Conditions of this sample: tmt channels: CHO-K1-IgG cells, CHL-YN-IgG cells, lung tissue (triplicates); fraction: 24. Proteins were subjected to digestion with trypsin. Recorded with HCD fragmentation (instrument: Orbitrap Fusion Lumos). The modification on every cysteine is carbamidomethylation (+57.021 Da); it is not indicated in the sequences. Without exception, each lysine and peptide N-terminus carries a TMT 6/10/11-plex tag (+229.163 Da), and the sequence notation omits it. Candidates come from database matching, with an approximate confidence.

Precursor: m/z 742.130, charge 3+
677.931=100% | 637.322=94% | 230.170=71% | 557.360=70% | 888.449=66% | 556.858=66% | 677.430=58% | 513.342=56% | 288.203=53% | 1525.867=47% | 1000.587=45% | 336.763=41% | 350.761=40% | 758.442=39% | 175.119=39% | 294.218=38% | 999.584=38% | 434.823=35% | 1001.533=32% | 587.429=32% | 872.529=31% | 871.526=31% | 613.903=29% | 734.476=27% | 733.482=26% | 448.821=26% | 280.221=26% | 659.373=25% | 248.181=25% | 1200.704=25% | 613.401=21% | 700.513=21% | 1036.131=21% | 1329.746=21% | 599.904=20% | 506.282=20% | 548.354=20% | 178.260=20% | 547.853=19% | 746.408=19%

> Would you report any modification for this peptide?
None to report.

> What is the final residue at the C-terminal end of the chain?
Residue: arginine (R).

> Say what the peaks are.
y1+ at 175.119, y2+ at 288.203, y5+ at 659.373, y6+ at 758.442, y7+ at 871.526, y8+ at 999.584, b1+ at 587.429, b1++ at 294.218, b2+ at 700.513, b2++ at 350.761, b4++ at 448.821, b5++ at 513.342, b6++ at 556.858, b7++ at 613.401, b8++ at 677.430, b6-H2O++ at 547.853, whole tag at 230.170, b6-H2O++ M+1 at 548.354, b6++ M+1 at 557.360, b7++ M+1 at 613.903, y7+ M+1 at 872.529, y8+ M+1 at 1000.587

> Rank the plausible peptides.
KLPVESIQIVLEELR
Certainty: near certain

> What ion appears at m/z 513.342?
The ion b5++ accounts for m/z 513.342: the first 5 residues (KLPVE), charge 2+.

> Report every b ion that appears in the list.
b1, b2, b4, b5, b6, b7 and b8.

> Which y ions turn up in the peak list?
y1, y2, y5, y6, y7 and y8.